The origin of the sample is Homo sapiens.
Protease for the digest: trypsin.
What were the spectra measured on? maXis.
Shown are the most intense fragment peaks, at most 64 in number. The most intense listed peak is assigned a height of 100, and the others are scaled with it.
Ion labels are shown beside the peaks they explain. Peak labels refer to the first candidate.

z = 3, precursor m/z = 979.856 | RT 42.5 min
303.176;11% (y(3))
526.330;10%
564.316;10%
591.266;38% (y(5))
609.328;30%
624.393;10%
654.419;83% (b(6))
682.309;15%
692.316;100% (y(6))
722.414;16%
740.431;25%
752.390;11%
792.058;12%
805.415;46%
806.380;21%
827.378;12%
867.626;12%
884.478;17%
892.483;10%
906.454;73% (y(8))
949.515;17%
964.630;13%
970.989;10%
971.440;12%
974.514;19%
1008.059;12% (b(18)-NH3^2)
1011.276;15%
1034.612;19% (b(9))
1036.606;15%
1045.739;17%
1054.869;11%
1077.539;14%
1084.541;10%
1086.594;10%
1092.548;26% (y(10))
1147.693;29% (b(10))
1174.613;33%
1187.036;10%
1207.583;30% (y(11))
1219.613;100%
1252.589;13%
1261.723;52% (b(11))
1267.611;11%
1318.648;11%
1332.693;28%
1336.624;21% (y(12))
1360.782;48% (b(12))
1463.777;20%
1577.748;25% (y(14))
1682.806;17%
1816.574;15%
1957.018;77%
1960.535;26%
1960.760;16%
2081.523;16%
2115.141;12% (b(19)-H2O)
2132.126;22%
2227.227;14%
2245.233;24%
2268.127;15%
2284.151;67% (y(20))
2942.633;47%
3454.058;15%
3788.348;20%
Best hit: AVLKLEPPWINVLQEDSVTLTC[Carbamidomethyl]QGAR, 0.90
Modified residues: carbamidomethylation on C22
Share of listed intensity explained: 40%
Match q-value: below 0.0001
Order taken from the database: A1-E6, P7-W9, L13-Q14, S17-V18, T19-L20, C22-Q23, G24-R26